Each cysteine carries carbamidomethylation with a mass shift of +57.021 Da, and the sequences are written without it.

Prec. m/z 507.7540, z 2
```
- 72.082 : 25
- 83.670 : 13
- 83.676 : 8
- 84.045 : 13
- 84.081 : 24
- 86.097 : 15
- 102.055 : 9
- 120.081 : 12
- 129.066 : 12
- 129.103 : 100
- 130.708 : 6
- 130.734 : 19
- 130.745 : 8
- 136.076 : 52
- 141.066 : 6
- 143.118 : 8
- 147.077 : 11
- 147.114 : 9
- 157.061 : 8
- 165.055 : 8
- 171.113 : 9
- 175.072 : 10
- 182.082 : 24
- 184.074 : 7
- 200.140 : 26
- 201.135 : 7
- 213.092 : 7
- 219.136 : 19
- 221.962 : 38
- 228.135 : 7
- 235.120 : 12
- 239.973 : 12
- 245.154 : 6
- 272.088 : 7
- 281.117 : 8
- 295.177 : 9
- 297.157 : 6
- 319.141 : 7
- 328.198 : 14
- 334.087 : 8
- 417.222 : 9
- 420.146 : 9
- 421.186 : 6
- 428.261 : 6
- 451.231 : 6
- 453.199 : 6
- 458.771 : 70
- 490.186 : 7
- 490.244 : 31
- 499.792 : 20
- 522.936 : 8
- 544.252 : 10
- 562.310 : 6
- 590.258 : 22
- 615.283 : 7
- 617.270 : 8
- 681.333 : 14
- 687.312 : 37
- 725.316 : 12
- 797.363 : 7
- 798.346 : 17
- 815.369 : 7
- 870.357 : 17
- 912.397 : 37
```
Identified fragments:
m/z 182.082: y1 +Y
m/z 453.199: y4 +VGD
m/z 590.258: y5 +H
m/z 687.312: y6 +P
m/z 815.369: y7 +Q
m/z 200.140: b2 +AK
m/z 328.198: b3 +Q
m/z 562.310: b5 +PH
m/z 417.222: b8²⁺ +VGD
m/z 797.363: y7-H2O
m/z 798.346: y7-NH3
m/z 72.082: immonium V
m/z 84.045: immonium Q-NH3
m/z 84.081: immonium K-NH3
m/z 136.076: immonium Y
Proposed peptides:
* AKQPHVGDY (almost certain)
PTMs: none | Molecular formula: C45H67N13O14 | Monoisotopic mass: 1013.4930 Da | Backbone bonds with an ion: 5 of 8 | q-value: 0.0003 | Measured neutral mass: 1013.493 Da | Order not fixed by the main ion series: A1-K2, V6-D8

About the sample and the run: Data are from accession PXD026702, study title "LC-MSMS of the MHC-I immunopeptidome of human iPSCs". Sample organism: Homo sapiens. The peptides were measured without protease digestion. Measured on Q Exactive HF.